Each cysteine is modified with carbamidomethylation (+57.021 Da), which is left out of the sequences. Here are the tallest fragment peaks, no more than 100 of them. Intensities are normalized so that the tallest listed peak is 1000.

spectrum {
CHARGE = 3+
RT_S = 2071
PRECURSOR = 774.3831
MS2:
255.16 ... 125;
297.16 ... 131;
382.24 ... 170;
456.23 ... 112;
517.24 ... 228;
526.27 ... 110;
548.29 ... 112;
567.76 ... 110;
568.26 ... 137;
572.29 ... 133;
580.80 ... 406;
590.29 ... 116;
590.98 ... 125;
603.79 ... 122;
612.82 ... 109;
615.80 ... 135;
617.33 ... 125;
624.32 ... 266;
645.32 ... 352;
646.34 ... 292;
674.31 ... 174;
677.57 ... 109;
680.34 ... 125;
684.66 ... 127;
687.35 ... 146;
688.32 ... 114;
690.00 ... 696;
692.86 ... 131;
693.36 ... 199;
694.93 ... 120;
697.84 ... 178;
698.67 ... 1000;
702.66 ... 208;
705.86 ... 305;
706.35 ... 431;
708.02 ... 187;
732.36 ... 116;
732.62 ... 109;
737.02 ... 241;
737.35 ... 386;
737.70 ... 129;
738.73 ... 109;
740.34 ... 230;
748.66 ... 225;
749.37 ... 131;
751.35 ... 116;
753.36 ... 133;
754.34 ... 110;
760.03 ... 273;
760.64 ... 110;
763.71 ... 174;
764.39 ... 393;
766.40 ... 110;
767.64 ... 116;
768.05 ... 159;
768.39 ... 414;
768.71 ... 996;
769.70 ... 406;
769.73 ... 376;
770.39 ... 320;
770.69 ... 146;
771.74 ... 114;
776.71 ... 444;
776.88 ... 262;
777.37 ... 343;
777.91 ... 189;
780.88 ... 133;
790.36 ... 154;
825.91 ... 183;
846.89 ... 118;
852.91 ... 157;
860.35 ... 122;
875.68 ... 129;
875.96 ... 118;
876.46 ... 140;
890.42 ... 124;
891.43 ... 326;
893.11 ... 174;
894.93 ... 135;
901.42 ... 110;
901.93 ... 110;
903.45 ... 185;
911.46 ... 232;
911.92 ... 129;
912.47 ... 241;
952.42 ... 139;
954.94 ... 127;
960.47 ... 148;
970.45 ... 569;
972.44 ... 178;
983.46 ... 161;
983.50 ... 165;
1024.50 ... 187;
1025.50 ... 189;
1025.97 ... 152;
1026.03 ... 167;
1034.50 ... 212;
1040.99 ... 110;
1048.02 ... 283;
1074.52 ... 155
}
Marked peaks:
- y5, 617.33
- y6, 764.39
- y7, 911.46
- y7(2+), 456.23
- y8, 1074.52
- y10(2+), 645.32
- y14(2+), 891.43
- y16(2+), 970.45
- y17(2+), 1034.50
- y17(3+), 690.00
- b3, 382.24
- b7, 770.39
- b10(2+), 580.80
- b11(2+), 624.32
- b12(2+), 705.86
- b14(2+), 852.91
- y17-H2O(2+), 1025.50
- y17-NH3(2+), 1025.97
- b7-NH3, 753.36
- b10-NH3(2+), 572.29
- b11-NH3(2+), 615.80
- b15-NH3(2+), 901.42
- precursor-H2O(3+), 768.39
- precursor-NH3(3+), 768.71
- y7 iso1, 912.47
Best candidate: [Delta:H(2)C(2)]-INKGTTEFDKSYFFNVQEK (confidence 80%)
Neutral mass: 2320.127 Da

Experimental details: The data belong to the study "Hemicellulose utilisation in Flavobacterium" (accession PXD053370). Sample from Flavobacterium sp. F52. Sample details: strain: DSM2064 (UW101); material: whole cells; medium: minimal A medium with glucose. Digestion protease: trypsin. Data acquired on Orbitrap Fusion.